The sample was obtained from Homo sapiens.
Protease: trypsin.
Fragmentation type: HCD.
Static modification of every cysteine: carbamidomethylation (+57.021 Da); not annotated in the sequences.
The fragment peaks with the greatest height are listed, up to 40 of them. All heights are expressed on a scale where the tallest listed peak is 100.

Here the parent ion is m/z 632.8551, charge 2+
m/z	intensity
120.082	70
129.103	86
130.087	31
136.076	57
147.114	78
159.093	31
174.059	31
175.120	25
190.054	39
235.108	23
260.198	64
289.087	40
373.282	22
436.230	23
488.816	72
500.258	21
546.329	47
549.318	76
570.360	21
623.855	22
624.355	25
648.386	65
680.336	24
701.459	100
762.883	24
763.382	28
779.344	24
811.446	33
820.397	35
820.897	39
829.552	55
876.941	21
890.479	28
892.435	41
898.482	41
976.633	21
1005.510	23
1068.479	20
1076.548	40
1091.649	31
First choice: (+42.01)-MDFKTNILLK [confident]
PTMs: acetylation on the N-terminus; Elemental formula: C58H97N13O16S; Monoisotopic mass: 1263.6897 Da; Error: +4.7 ppm; Explained intensity: 54%; Backbone bonds with an ion: 8 of 9; Observed mass: 1263.696 Da; Order not fixed by the main ion series: T5-N6
Annotation:
imm(F): 120.08
y1-H2O: 129.10
y1-NH3: 130.09
y1: 147.11
b1: 174.06
y2: 260.20
b2: 289.09
y3: 373.28
y8^2: 488.82
y9^2: 546.33
p-H2O^2: 623.86
p-H2O^2 isotope: 624.36
y6: 701.46
b6: 779.34
y7: 829.55
b7: 892.44
b8: 1005.51
y9: 1091.65